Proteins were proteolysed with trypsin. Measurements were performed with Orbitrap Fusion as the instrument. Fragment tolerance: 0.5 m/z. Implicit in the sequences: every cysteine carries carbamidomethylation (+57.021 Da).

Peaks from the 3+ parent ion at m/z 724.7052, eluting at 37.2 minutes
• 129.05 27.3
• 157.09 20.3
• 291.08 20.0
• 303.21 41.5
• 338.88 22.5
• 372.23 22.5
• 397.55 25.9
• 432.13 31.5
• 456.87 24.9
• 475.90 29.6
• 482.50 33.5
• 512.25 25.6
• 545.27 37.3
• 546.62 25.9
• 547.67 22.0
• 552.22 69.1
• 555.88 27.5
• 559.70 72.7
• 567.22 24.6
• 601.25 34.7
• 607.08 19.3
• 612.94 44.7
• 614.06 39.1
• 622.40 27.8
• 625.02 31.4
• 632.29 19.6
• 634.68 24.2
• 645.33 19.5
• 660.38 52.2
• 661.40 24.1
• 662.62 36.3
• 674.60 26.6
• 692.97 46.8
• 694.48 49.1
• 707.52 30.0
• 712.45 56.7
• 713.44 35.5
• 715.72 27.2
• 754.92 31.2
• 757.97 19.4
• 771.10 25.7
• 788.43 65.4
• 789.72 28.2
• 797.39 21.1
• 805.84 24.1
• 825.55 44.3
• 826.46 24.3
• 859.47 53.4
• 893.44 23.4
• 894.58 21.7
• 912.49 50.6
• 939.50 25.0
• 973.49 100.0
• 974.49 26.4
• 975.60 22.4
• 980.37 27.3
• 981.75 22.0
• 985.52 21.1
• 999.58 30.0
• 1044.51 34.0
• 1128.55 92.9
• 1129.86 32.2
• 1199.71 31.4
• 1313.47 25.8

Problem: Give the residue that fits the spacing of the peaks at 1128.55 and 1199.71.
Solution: A residue mass of 71.04, that of alanine (A), matches the observed gap of 71.16.

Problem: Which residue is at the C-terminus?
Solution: Arginine, i.e. R.

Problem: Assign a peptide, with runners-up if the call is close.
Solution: RLNQLSISSEANAQDIEQR [very strong, 99%]

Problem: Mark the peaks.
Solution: 303.21 -> y2 +QR | 432.13 -> y3 +E | 545.27 -> y4 +I | 660.38 -> y5 +D | 788.43 -> y6 +Q | 859.47 -> y7 +A | 973.49 -> y8 +N | 1044.51 -> y9 +A | 674.60 -> y12^2 +SSE | 512.25 -> b4 | 712.45 -> b6 +LS | 825.55 -> b7 +I | 912.49 -> b8 +S | 456.87 -> b8^2 | 1128.55 -> b10 +SE | 1199.71 -> b11 +A | 692.97 -> b13^2 +NA | 157.09 -> y1-18 | 555.88 -> b10-18^2 | 129.05 -> a1 | 999.58 -> b9 or b18^2 | 661.40 -> y5 M+1 | 826.46 -> b7 M+1 | 974.49 -> y8 M+1

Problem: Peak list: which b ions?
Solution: b4, b6, b7, b8, b10, b11 and b13.

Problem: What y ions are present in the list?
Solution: y2, y3, y4, y5, y6, y7, y8, y9 and y12.